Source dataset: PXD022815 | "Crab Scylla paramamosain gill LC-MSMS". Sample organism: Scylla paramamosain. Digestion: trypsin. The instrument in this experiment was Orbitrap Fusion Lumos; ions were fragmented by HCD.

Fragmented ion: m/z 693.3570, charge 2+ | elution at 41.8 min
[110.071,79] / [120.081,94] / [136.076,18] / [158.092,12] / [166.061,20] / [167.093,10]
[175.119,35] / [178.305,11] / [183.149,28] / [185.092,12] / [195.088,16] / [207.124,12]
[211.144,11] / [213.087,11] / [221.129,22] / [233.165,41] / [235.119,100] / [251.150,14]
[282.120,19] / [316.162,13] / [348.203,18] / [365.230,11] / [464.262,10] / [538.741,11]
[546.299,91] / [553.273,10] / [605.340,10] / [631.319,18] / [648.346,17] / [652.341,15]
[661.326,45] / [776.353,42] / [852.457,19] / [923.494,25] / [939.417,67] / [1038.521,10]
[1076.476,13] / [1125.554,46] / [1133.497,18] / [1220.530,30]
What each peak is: 120.08 -> Imm-F, 1125.55 -> y11, 233.17 -> a2, 175.12 -> y1, 923.49 -> y9, 852.46 -> y8, 652.34 -> y6, 158.09 -> y1-NH3, 1038.52 -> y10, 553.27 -> y5
Interpretation: FISDASIVSSGFR
P(correct): 99%
Error: +0.6 ppm | Intensity explained: 28% | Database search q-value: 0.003 | Protein's organism: Scylla paramamosain | Order not fixed by the main ion series: F1-I2, S6-I7, S9-F12